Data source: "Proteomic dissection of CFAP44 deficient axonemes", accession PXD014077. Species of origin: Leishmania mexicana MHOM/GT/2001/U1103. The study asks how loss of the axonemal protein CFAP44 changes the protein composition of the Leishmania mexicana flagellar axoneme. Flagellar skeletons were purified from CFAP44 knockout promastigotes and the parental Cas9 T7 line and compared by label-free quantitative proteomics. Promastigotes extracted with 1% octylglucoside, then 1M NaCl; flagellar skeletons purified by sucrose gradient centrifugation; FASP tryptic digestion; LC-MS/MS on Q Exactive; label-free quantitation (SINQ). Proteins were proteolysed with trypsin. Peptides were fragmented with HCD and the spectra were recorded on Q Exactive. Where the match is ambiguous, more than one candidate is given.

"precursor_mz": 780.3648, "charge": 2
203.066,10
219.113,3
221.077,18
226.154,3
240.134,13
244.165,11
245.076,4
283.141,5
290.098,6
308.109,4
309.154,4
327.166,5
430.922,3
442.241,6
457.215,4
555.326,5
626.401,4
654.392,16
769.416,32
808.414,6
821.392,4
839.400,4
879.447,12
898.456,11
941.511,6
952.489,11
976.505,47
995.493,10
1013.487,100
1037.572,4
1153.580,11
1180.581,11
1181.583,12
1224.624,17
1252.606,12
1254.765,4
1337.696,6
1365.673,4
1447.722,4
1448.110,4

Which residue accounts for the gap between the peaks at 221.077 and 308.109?
gap=87.032; residue=serine (S); residue mass=87.032

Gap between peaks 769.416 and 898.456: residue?
Spacing 129.040 -> glutamate (E), residue mass 129.043.

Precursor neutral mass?
The neutral mass is 1558.715 Da, from (m/z − 1.00728) × 2.

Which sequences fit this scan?
GIRDIVDEDPAASSD
Estimated probability: 99%

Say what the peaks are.
203.066,y2-18
221.077,y2
240.134,internal PAA
245.076,internal DE
290.098,y3-18
308.109,y3
327.166,internal PAAS
442.241,b4
555.326,b5
626.401,a6
654.392,b6
769.416,b7
898.456,b8
995.493,b9-18
1013.487,b9
1153.580,a11
1181.583,b11
1224.624,a12
1252.606,b12

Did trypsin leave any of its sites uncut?
1 in total, after R3.

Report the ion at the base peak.
m/z 1013.487 is due to b9, that is, the first 9 residues (GIRDIVDED), charge 1+.

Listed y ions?
y2 and y3.

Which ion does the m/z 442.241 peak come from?
The ion observed at m/z 442.241 is b4. It represents the first 4 residues (GIRD), charge 1+.